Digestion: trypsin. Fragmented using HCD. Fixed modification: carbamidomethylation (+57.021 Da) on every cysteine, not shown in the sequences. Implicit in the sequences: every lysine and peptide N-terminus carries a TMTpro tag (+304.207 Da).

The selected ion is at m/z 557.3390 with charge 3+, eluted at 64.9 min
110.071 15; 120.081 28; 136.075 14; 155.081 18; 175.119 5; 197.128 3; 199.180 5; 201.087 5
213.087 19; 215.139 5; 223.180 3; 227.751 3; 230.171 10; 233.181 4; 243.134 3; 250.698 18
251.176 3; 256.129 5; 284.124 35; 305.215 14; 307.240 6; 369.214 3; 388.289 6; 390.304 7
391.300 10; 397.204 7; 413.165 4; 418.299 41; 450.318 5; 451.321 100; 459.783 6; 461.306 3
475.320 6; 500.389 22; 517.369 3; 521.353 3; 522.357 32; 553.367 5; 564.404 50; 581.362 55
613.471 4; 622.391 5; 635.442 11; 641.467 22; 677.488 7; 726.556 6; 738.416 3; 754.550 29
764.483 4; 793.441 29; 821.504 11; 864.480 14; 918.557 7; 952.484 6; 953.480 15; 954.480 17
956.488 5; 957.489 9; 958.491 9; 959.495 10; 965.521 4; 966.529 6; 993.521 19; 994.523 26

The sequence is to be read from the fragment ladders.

The precursor ion at m/z 557.3390 carries charge 3+, so its neutral mass is 1668.995 Da.

Reading from the C-terminal end, the y series starts at water plus a proton (19.018):
y1 451.321: +432.303 = K(+304.21)
y2 564.404: +113.083 = L/I
y3 677.488: +113.084 = L/I
MH+ - last y ion: 992.51 = a stretch of undetermined residues

b ladder as read from the N-terminus, with a proton (1.007) as the base:
b1 418.299: +417.292 = L/I with the terminal +304.21
b2 581.362: +163.063 = Y
b4 793.441: +212.079 = a gap consistent with D + P
b5 864.480: +71.039 = A
b6 993.521: +129.041 = E
Subtract the last b ion from the whole peptide (MH+, less water): 658.47 = a stretch of undetermined residues

These singly charged ions give only part of the sequence: LY[gap 212.079]AELLK. L = Leu or Ile.

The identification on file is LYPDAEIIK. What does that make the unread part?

- PD: calculated 212.080, observed 212.079
The whole peptide comes to 1668.995 Da, against 1668.995 measured.

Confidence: 0.99
Peaks accounted for:
136.075: imm. Y
284.124: internal PDA
305.215: whole tag
390.304: a1
413.165: internal PDAE
418.299: b1
451.321: y1
553.367: a2
564.404: y2
581.362: b2
677.488: y3
793.441: b4
864.480: b5
965.521: a6
993.521: b6